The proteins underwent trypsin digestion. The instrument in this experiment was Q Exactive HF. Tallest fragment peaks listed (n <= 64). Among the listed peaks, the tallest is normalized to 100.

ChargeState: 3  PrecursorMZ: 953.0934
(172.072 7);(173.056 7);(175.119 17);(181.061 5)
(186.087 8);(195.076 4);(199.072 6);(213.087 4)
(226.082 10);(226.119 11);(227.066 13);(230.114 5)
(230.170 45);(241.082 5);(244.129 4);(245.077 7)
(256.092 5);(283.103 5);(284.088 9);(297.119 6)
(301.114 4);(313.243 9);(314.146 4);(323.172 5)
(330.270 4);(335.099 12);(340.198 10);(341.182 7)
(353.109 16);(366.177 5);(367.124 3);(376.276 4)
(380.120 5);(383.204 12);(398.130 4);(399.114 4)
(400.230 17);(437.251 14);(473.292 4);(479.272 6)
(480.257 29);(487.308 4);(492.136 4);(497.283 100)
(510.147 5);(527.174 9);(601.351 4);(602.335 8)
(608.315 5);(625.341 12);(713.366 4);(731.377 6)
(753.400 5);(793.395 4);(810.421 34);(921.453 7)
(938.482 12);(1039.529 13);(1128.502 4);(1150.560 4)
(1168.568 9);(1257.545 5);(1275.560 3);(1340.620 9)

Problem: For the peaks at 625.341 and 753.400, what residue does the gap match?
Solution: The gap amounts to 128.059; the matching residue is glutamine (Q) at residue mass 128.059.

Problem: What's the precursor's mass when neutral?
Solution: (m/z − 1.00728) × 3 = 2856.258 Da.

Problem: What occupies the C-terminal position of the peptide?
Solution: R (arginine).

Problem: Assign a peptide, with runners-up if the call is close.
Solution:
1. EDGNEEDK[TMT6plex]ENQGDETQGQQPPQR (0.99)

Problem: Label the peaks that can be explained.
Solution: {"172.072": "internal GN", "173.056": "internal DG", "175.119": "y(1)", "186.087": "internal QG", "226.119": "internal QP", "227.066": "b(2)-H2O", "230.114": "internal TQ", "230.170": "whole tag", "245.077": "b(2)", "283.103": "internal GNE-H2O", "284.088": "b(3)-H2O", "301.114": "internal GNE", "314.146": "internal QGQ", "323.172": "internal QPP", "383.204": "y(3)-NH3", "398.130": "b(4)-H2O", "399.114": "b(4)-NH3", "400.230": "y(3)", "473.292": "internal DK[TMT6plex]", "479.272": "y(4)-H2O", "480.257": "y(4)-NH3", "487.308": "internal K[TMT6plex]E", "497.283": "y(4)", "527.174": "b(5)-H2O", "601.351": "internal K[TMT6plex]EN", "602.335": "internal EDK[TMT6plex]", "608.315": "y(5)-NH3", "625.341": "y(5)", "731.377": "internal EEDK[TMT6plex]", "753.400": "y(6)", "793.395": "y(7)-NH3", "810.421": "y(7)", "921.453": "y(8)-NH3", "938.482": "y(8)", "1039.529": "y(9)", "1128.502": "b(8)-H2O", "1150.560": "y(10)-H2O", "1168.568": "y(10)", "1257.545": "b(9)-H2O", "1275.560": "b(9)", "1340.620": "y(12)"}

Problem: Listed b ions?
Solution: b2 and b9.

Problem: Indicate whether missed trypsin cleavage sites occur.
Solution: Yes, 1: after K8.

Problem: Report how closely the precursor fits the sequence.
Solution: A theoretical m/z of 953.0938 puts the error at -0.5 ppm.

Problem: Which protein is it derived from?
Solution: Y-box-binding protein 1 (Ybx1, P62960), residues 255 to 277.